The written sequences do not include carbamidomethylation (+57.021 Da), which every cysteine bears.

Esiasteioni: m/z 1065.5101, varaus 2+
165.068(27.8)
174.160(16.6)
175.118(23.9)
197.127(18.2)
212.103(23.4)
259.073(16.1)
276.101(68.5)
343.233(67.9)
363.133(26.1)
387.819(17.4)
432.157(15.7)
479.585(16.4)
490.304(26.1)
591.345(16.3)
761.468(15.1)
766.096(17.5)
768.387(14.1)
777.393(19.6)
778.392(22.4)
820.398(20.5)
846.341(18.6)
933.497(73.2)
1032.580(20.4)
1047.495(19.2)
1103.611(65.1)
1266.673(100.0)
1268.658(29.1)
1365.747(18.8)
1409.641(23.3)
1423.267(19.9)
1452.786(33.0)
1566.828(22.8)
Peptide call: M[Oxidation]QSSNNSVYAVGDVATFPVK
Probability correct: 0.99
Modified residues: oxidation on M1 | Elemental formula: C92H144N24O32S | Mass error: -2.0 ppm | Share of listed intensity explained: 69% | Bond coverage: 13 of 19 | Protein match: monodehydroascorbate reductase (NADH) (LOC104218023, A0A1U7VK36)
Fragment assignments:
1266.673: y12
933.497: y9
276.101: b2
343.233: y3
1103.611: y11
1452.786: y14
363.133: b3
490.304: y4
212.103: b2-CH4SO
1566.828: y15
1032.580: y10
1365.747: y13
846.341: b8-H2O
197.127: int PV
591.345: y5
259.073: b2-NH3
432.157: b4-H2O
761.468: y7

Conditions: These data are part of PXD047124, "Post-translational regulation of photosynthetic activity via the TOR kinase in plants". The sample comes from Nicotiana benthamiana. The sample: material: leaf; treatment: biotin labelling; time: 2 h; extract: streptavidin enrichment of biotinylated proteins. The sample was digested using trypsin. Mass spectrometer Q Exactive, fragmentation HCD.